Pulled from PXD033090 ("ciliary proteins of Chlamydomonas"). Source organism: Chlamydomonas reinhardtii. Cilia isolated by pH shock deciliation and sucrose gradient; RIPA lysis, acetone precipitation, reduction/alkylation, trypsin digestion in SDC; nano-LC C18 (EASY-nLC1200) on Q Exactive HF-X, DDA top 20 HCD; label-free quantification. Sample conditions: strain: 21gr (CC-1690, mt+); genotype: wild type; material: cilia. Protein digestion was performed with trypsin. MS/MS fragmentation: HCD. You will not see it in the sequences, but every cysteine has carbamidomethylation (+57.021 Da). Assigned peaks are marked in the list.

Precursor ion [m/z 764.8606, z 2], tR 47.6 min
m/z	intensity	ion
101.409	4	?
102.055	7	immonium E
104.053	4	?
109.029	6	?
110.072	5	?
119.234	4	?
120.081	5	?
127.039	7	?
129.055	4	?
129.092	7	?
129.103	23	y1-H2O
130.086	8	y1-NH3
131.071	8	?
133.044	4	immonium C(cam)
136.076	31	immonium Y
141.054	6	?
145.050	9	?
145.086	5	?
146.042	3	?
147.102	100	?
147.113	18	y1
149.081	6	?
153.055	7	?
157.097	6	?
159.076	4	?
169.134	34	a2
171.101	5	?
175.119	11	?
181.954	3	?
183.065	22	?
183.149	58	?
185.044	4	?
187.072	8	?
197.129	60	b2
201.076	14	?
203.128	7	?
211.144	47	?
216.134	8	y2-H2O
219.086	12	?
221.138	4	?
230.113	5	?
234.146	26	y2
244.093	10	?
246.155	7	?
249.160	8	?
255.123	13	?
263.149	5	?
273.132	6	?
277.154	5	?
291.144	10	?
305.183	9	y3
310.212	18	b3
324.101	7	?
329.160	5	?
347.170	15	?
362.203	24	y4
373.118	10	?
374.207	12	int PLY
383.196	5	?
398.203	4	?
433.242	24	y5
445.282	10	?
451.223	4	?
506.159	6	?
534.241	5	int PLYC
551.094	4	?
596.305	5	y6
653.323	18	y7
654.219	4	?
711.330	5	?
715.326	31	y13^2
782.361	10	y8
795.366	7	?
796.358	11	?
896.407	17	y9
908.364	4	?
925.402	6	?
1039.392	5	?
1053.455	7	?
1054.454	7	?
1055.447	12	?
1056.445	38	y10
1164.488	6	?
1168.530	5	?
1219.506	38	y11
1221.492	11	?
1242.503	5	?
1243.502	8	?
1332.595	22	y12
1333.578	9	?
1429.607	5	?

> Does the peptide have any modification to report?
Modifications to report: none.

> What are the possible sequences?
VPLYCNEGYAGASK, firm, 99%